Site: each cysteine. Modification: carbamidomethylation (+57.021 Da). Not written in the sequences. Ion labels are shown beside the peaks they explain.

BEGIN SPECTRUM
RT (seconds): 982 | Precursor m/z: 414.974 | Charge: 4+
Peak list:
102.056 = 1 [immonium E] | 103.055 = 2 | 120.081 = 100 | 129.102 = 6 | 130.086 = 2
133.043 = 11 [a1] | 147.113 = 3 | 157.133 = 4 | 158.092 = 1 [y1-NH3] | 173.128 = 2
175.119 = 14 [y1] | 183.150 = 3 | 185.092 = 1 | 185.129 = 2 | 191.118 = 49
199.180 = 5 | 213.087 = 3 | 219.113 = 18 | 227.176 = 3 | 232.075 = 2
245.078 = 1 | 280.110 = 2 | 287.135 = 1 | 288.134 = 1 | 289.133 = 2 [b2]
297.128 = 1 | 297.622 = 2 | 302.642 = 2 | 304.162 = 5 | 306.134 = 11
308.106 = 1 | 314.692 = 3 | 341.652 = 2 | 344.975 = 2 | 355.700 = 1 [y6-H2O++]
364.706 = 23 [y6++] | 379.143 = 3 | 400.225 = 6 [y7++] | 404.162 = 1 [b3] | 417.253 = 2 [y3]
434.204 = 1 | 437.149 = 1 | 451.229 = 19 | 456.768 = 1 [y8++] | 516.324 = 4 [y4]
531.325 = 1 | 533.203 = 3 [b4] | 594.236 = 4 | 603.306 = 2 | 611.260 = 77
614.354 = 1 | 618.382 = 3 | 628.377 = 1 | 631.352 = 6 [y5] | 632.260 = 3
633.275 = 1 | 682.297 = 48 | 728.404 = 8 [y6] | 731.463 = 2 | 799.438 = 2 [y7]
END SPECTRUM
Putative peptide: CKDEVLLAPDVNKR (almost certain, 99%)
PTMs: only the fixed ones
Theoretical neutral mass: 1655.8665 Da
Explained intensity: 18%
Bond coverage: 10 of 13
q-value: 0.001
Source protein: Ribosomal protein L31e (H312_03383, A0A059EWE0)
Taxon: Anncaliia algerae
Residues the ladder does not order: C1-K2, V5-L6, N12-K13

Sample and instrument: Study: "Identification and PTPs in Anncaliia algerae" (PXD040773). Sample from Anncaliia algerae. The study sought new polar tube proteins of the microsporidian Anncaliia algerae. Polar tubes were purified from germinated spores, and their proteins were extracted in three ways (total extract, SDS extract, and sequential SDS then DTT extract) and identified by LC-MS/MS. Sample details: material: purified polar tubes from germinated spores; extract: 2.5% SDS extract. Proteolysis was carried out with trypsin. MS2 spectra: HCD, acquired on Q Exactive HF.